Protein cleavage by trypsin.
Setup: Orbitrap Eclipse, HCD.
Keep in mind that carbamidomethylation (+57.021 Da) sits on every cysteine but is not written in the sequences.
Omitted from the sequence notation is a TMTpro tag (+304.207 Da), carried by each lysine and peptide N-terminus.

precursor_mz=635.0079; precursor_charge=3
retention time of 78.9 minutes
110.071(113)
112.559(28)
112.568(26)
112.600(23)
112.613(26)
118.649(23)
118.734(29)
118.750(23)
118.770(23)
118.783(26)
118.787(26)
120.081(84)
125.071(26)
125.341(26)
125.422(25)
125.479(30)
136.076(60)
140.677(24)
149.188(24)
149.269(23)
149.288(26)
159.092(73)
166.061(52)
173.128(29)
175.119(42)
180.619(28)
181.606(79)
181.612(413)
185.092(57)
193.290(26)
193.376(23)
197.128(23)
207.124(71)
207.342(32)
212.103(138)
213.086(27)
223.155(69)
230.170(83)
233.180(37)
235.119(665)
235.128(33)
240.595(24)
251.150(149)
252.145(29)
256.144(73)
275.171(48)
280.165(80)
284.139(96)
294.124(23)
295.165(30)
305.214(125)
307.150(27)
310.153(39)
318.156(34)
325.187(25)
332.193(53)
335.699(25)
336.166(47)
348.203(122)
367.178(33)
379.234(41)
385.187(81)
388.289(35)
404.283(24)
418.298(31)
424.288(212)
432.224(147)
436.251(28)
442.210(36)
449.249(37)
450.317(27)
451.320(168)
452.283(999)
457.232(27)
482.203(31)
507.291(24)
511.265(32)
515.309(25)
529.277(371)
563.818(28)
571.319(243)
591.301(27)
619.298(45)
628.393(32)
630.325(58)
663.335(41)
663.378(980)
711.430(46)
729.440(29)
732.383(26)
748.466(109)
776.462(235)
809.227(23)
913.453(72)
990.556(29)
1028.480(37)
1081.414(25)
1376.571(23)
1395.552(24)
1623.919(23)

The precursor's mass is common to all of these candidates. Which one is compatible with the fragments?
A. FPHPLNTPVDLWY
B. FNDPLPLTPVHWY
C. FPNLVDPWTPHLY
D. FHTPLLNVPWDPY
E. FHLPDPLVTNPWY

C. Match counts for b and y ions: 1 for A, 1 for B, 11 for C, 1 for D and 1 for E.

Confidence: 99%
Fragment matches:
b1+ 452.283
b3+ 663.378
PH internal 235.119
y4+ 529.277
b4+ 776.462
a1+ 424.288
HL internal 251.150
y3+ 432.224
PN internal 212.103
cleaved tag 305.214
PHL internal 348.203
imm(H) 110.071
a4+ 748.466
PW internal 284.139
imm(F) 120.081
PWT internal 385.187
PW-CO internal 256.144
imm(W) 159.092
y7+ 913.453
PH-CO internal 207.124
HL-CO internal 223.155
imm(Y) 136.076
y5+ 630.325
DP-CO internal 185.092
TPH internal 336.166
PWTPH internal 619.298
TPHL internal 449.249
y8+ 1028.480
TPH-H2O internal 318.156
PWT-H2O internal 367.178
y4-H2O+ 511.265
y2+ 295.165
b6+ 990.556
DP internal 213.086
y7++ 457.232
PWTPHL internal 732.383
PNL internal 325.187